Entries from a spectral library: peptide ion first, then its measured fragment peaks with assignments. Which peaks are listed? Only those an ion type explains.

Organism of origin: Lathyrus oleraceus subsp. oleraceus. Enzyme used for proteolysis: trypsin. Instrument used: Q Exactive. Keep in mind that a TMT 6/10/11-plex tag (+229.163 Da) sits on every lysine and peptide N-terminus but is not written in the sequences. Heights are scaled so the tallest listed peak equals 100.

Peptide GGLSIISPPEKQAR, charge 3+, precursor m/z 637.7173
175.119 16 y1
230.170 100 whole tag
344.213 23 b2
457.296 21 b3
516.334 8 a4
526.319 14 b4-H2O
527.814 12 y7++
544.329 81 b4
629.418 12 a5
657.414 53 b5
770.495 12 b6
839.520 8 b7-H2O
857.526 12 b7
940.539 10 y6-NH3
957.565 11 y6
1054.617 24 y7
1141.653 21 y8
1254.738 8 y9
1911.137 48 p
Assignment confidence: 99%

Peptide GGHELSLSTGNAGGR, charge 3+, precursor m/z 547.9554
110.072 18 imm H
112.087 3 imm R-NH3
158.092 8 y1-NH3
173.128 4 int(LS-CO)
175.119 7 y1
201.123 3 int(LS)
230.170 17 whole tag
272.135 4 y3-NH3
287.192 3 b1
316.218 4 a2
344.213 21 b2
360.198 4 y4
453.277 79 a3
457.214 3 y5-NH3
481.272 100 b3
531.264 13 y6
582.318 25 a4
610.315 76 b4
632.311 13 y7
701.334 3 y8-H2O
719.343 28 y8
723.398 15 b5
782.435 2 a6
792.423 28 b6-H2O
810.433 12 b6
832.427 8 y9
919.458 15 y10
1032.551 3 y11
Assignment confidence: 99%

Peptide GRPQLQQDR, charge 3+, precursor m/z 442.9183
112.087 28 imm R-NH3
158.092 31 y1-NH3
175.119 100 y1
226.118 19 int(PQ)
230.170 24 whole tag
273.119 14 y2-NH3
290.146 38 y2
334.706 14 b4++
418.205 17 y3
426.266 89 b2-NH3
523.319 24 b3-NH3
529.236 20 y4-NH3
540.345 31 b3
546.263 18 y4
651.377 51 b4-NH3
659.344 22 y5
881.555 44 a6
884.457 33 y7
909.546 45 b6
1009.610 20 a7
1037.606 16 b7
1152.630 12 b8
1326.744 53 p
Assignment confidence: 99%

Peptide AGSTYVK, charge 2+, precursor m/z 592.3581
136.076 6 imm Y
230.170 100 whole tag
273.212 13 a1
301.208 11 b1
358.228 9 b2
376.276 33 y1
445.262 17 b3
475.343 13 y2
518.314 6 a4
528.299 5 b4-H2O
546.308 21 b4
638.405 11 y3
681.377 15 a5
691.363 4 b5-H2O
709.371 30 b5
780.449 4 a6
808.435 11 b6
826.482 4 y5
883.507 10 y6
Assignment confidence: 99%

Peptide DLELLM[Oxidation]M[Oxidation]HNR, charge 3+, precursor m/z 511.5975
110.072 11 imm H
158.092 2 y1-NH3
175.119 13 y1
230.170 19 whole tag
252.109 2 int(HN)
272.135 7 y2-NH3
289.162 9 y2
317.202 3 a1
345.197 33 b1
409.195 4 y3-NH3
426.220 22 y3
430.285 14 a2
458.281 35 b2
509.258 19 y4-CH4SO
559.329 21 a3
573.257 4 y4
587.324 100 b3
656.293 8 y5-CH4SO
672.412 10 a4
700.408 38 b4
813.494 6 b5
Assignment confidence: 99%